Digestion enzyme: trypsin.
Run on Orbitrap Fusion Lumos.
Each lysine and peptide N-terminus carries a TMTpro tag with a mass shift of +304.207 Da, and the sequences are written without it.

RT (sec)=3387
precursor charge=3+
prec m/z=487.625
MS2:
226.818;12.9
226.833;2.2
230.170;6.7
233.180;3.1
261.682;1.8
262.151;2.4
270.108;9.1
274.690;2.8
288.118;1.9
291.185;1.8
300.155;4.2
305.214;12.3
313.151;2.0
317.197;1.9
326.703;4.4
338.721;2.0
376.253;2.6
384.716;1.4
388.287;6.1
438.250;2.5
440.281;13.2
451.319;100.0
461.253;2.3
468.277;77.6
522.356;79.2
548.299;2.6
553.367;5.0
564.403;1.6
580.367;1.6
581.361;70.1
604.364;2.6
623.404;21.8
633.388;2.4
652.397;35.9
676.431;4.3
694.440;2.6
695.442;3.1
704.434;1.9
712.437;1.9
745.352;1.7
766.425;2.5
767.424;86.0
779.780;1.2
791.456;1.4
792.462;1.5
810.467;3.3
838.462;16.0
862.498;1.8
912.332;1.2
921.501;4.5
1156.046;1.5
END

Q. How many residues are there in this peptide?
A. 8 amino acid residues.

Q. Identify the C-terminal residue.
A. K (lysine).

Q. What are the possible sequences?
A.
1) YLADATAK 0.99

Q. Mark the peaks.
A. y1 at 451.319, b4 at 767.424, y2 at 522.356, b1 at 468.277, b2 at 581.361, b3 at 652.397, y3 at 623.404, b5 at 838.462, a1 at 440.281, tag ion at 305.214, int(DAT-18) at 270.108, a2 at 553.367, b6-18 at 921.501, y4-18 at 676.431, int(LAD) at 300.155, a5 at 810.467, y4 at 694.440, y4-18^2 at 338.721, int(DAT) at 288.118, y2^2 at 261.682, y6-18 at 862.498, y5-18 at 791.456

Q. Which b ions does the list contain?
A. b1, b2, b3, b4 and b5.